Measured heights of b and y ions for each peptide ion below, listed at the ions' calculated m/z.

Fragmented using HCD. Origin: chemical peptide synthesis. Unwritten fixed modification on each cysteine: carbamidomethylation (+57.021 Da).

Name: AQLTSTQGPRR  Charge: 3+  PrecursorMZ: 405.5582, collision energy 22
x:175.119, ab:5, id:y1
x:200.103, ab:192, id:b2
x:243.151, ab:2, id:y4²⁺
x:307.180, ab:3, id:y5²⁺
x:313.187, ab:22, id:b3
x:357.704, ab:9, id:y6²⁺
x:401.220, ab:59, id:y7²⁺
x:414.235, ab:3, id:b4
x:428.273, ab:1, id:y3
x:451.744, ab:335, id:y8²⁺
x:485.294, ab:1, id:y4
x:501.267, ab:1, id:b5
x:508.286, ab:999, id:y9²⁺
x:572.315, ab:17, id:y10²⁺
x:714.401, ab:1, id:y6
x:801.433, ab:1, id:y7

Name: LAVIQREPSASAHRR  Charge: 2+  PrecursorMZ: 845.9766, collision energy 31
x:175.119, ab:999, id:y1
x:185.128, ab:16, id:b2
x:284.197, ab:35, id:b3
x:331.220, ab:13, id:y2
x:583.810, ab:19, id:y10²⁺
x:681.441, ab:35, id:b6
x:697.385, ab:16, id:y6
x:758.921, ab:287, id:b14²⁺
x:810.483, ab:120, id:b7
x:881.470, ab:103, id:y8
x:1010.513, ab:24, id:y9
x:1223.674, ab:13, id:b12
x:1360.733, ab:34, id:b13
x:1516.834, ab:246, id:b14

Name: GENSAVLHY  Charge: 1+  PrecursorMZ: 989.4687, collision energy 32
x:187.071, ab:39, id:b2
x:319.140, ab:999, id:y2
x:388.146, ab:62, id:b4
x:432.224, ab:352, id:y3
x:459.183, ab:204, id:b5
x:531.293, ab:93, id:y4
x:558.252, ab:185, id:b6
x:602.330, ab:35, id:y5
x:671.336, ab:82, id:b7
x:689.362, ab:28, id:y6
x:803.405, ab:36, id:y7
x:808.395, ab:245, id:b8

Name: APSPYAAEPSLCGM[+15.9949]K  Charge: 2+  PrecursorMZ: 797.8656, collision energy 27
x:147.113, ab:52, id:y1
x:169.097, ab:155, id:b2
x:256.129, ab:224, id:b3
x:294.148, ab:18, id:y2
x:351.170, ab:79, id:y3
x:353.182, ab:43, id:b4
x:511.200, ab:96, id:y4
x:516.245, ab:129, id:b5
x:587.282, ab:181, id:b6
x:621.778, ab:19, id:y11²⁺
x:658.320, ab:88, id:b7
x:670.305, ab:999, id:y12²⁺
x:711.316, ab:23, id:y6
x:713.821, ab:252, id:y13²⁺
x:762.347, ab:220, id:y14²⁺
x:787.362, ab:250, id:b8
x:808.369, ab:814, id:y7
x:937.412, ab:284, id:y8
x:1008.449, ab:406, id:y9
x:1079.486, ab:318, id:y10
x:1084.531, ab:14, id:b11
x:1242.549, ab:101, id:y11
x:1244.562, ab:23, id:b12
x:1339.602, ab:205, id:y12
x:1426.634, ab:150, id:y13

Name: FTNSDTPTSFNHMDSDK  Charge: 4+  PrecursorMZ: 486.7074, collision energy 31
x:147.113, ab:767, id:y1
x:249.123, ab:407, id:b2
x:262.140, ab:172, id:y2
x:349.172, ab:733, id:y3
x:366.653, ab:198, id:y6²⁺
x:423.674, ab:323, id:y7²⁺
x:464.199, ab:565, id:y4
x:497.208, ab:342, id:y8²⁺
x:540.724, ab:695, id:y9²⁺
x:591.248, ab:999, id:y10²⁺
x:595.239, ab:696, id:y5
x:639.775, ab:484, id:y11²⁺
x:732.298, ab:372, id:y6
x:846.341, ab:391, id:y7
x:1080.442, ab:185, id:y9
x:1181.489, ab:155, id:y10

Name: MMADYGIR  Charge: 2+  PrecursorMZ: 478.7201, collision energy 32
x:175.119, ab:147, id:y1
x:263.088, ab:138, id:b2
x:334.125, ab:24, id:b3
x:345.224, ab:103, id:y3
x:508.288, ab:730, id:y4
x:623.315, ab:253, id:y5
x:694.352, ab:999, id:y6
x:825.392, ab:504, id:y7

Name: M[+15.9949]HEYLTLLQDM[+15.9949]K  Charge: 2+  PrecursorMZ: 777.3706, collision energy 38
x:147.113, ab:177, id:y1
x:285.102, ab:999, id:b2
x:294.148, ab:516, id:y2
x:409.175, ab:174, id:y3
x:414.144, ab:646, id:b3
x:537.234, ab:102, id:y4
x:577.208, ab:255, id:b4
x:650.318, ab:151, id:y5
x:690.292, ab:153, id:b5
x:703.853, ab:13, id:y11²⁺
x:763.402, ab:61, id:y6
x:791.339, ab:123, id:b6
x:864.450, ab:85, id:y7
x:904.423, ab:128, id:b7
x:977.534, ab:50, id:y8
x:1017.507, ab:48, id:b8
x:1140.597, ab:52, id:y9
x:1269.640, ab:16, id:y10